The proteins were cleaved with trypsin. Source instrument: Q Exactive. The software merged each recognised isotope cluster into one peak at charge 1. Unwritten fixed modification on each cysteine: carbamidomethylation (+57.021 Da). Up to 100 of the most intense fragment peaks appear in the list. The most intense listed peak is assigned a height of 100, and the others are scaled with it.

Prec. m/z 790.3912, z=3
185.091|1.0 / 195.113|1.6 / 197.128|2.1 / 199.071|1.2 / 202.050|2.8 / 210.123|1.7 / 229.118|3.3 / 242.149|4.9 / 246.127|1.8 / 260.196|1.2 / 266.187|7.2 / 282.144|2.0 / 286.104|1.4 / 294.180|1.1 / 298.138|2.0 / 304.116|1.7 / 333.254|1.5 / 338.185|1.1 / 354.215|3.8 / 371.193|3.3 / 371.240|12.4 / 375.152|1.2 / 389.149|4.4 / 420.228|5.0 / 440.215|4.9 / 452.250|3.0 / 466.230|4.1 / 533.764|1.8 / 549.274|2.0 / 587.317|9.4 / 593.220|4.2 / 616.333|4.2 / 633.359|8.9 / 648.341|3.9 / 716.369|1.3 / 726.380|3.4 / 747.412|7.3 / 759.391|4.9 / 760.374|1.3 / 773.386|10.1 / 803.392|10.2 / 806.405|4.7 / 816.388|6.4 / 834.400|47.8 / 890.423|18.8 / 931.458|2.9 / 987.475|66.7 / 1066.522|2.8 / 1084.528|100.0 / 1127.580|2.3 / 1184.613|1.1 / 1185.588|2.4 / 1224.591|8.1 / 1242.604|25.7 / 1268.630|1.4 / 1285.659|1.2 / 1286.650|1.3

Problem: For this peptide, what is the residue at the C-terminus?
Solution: Residue: arginine (R).

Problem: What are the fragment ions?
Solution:
371.24: y3+
587.32: y5+
716.37: y6+
803.39: y7+
890.42: y8+
987.48: y9+
1084.53: y10+
1185.59: y11+
1242.60: y12+
616.33: b6+
834.40: b7+
931.46: b8+
466.23: b8++
1127.58: b10+
1184.61: b11+
1285.66: b12+
354.22: y3-NH3+
1066.52: y10-H2O+
533.76: y10-H2O++
1224.59: y12-H2O+
759.39: y15-H2O++
816.39: b7-H2O+
1268.63: b12-NH3+
806.41: a7+
185.09: int. PS
195.11: int. PP
197.13: int. PV
282.14: int. PPS
286.10: int. SSE-H2O
294.18: int. PPV
304.12: int. SSE
375.15: int. SSEA
452.25: int. PPVGT

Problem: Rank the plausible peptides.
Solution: KISSEAW(diox)PPVGTPPSSESEPVR, highly likely

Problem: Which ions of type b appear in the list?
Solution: b6, b7, b8, b10, b11 and b12.

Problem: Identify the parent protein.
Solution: Hematopoietic lineage cell-specific protein (HCLS1, P14317), residues 297 to 318.